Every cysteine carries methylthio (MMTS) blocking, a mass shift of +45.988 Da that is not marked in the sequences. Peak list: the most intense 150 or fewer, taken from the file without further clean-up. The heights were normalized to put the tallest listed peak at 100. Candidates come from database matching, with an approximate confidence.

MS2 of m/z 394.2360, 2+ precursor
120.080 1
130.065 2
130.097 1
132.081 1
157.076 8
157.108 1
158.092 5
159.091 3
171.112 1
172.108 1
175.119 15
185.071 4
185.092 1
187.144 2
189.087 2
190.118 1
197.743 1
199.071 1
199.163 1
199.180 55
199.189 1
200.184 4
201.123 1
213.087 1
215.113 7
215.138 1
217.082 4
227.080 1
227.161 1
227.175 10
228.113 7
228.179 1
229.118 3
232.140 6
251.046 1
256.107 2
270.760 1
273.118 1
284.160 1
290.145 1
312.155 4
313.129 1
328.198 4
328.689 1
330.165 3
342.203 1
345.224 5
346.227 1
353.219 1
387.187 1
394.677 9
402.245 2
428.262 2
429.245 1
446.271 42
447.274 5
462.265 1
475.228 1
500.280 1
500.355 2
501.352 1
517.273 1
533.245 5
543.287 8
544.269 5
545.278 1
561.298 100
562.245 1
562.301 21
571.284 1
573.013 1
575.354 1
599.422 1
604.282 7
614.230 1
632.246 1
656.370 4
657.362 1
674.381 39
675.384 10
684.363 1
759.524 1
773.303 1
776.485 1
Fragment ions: 175.119 y1+ +R, 232.140 y2+ +G, 345.224 y3+ +L, 446.271 y4+ +T, 561.298 y5+ +D, 674.381 y6+ +L, 227.175 b2+ +LL, 342.203 b3+ +D, 157.108 y1-H2O+, 158.092 y1-NH3+, 215.113 y2-NH3+, 328.198 y3-NH3+, 428.262 y4-H2O+, 429.245 y4-NH3+, 543.287 y5-H2O+, 544.269 y5-NH3+, 656.370 y6-H2O+, 328.689 y6-H2O++, 199.180 a2+, 171.112 internal-LG, 187.144 internal-TL-CO, 189.087 internal-DT-CO, 199.071 internal-DT-H2O, 201.123 internal-LD-CO, 215.138 internal-TL, 217.082 internal-DT, 229.118 internal-LD, 312.155 internal-LDT-H2O, 330.165 internal-LDT, 387.187 internal-DTLG, 200.184 a2+ 13C, 228.179 b2+ 13C, 346.227 y3+ 13C, 447.274 y4+ 13C, 562.301 y5+ 13C, 675.384 y6+ 13C
Hits: {"LLDTLGR": "95%"}
Mass error: -3.2 ppm
Intensity explained: 82%
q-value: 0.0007
Observed mass: 786.457 Da

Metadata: The sample was taken from Marchantia polymorpha. Digestion protease: trypsin. Measured on Orbitrap Exploris 480 (HCD).